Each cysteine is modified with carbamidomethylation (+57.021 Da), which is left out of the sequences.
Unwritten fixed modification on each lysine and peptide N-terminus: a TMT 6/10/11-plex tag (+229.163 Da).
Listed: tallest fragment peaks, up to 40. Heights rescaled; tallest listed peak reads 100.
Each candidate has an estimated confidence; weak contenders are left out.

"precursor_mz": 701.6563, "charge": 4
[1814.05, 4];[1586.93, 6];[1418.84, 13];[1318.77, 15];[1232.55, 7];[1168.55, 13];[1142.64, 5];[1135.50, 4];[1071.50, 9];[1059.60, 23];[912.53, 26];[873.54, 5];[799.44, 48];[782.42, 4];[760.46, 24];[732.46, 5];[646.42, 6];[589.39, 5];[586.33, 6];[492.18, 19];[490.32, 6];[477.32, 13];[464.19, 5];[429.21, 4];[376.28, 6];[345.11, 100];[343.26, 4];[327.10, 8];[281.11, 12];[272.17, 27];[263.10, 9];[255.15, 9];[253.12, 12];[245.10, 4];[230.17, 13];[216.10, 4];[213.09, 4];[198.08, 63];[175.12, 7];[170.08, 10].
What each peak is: 376.28 [y1 +K], 477.32 [y2 +T], 1318.77 [b8], 230.17 [cleaved tag]
Best match: MMAN(deam)GILKVPAINVNDSVTK - toss-up, 45%

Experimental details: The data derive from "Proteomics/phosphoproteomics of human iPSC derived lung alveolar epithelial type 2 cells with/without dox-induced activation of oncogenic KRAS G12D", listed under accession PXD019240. Source organism: Homo sapiens. Experimental condition: strain: iPSC line with NKX2-1 GFP and SFTPC tdTomato reporters; material: iPSC-derived alveolar epithelial type 2 cells; genotype: doxycycline-inducible KRAS G12D in AAVS1; extract: whole proteome; tmt mix: doxycycline vs vehicle. The peptides result from digestion with trypsin. Acquisition instrument: Q Exactive HF-X. The software merged each recognised isotope cluster into one peak at charge 1.